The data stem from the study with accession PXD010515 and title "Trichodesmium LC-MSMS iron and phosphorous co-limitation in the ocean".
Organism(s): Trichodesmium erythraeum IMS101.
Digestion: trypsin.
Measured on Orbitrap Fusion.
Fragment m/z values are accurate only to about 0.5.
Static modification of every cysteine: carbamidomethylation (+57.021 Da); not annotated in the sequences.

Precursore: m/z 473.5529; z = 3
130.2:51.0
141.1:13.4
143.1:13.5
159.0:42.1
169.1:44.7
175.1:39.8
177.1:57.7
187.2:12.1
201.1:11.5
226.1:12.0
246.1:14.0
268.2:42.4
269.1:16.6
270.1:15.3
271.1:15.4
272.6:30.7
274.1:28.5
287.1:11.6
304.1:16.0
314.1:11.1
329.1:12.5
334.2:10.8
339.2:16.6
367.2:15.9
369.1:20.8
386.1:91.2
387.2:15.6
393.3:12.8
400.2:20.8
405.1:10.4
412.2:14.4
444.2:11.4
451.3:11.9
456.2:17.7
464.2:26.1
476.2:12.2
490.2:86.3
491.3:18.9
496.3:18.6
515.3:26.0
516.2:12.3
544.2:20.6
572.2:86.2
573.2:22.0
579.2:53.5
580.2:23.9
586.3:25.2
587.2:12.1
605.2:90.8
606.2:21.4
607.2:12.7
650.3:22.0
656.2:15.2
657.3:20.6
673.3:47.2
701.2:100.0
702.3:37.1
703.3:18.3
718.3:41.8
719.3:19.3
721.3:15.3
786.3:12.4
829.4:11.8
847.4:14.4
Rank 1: RNDWEIDWER
Conf.: very high
Alternative assignments: none
Mods: none | Matched intensity: 47% | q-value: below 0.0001 | Species: Trichodesmium erythraeum | Residues the ladder does not order: R1-N2
Ions assigned:
159.0	imm(W)
175.1	y1
271.1	b2
287.1	y2-NH3 or b4^2+
304.1	y2
369.1	b3-NH3
386.1	b3
387.2	b3 isotope
490.2	y3
491.3	y3 isotope
544.2	a4
572.2	b4
573.2	b4 isotope
605.2	y4
606.2	y4 isotope
701.2	b5
702.3	b5 isotope
718.3	y5
719.3	y5 isotope
847.4	y6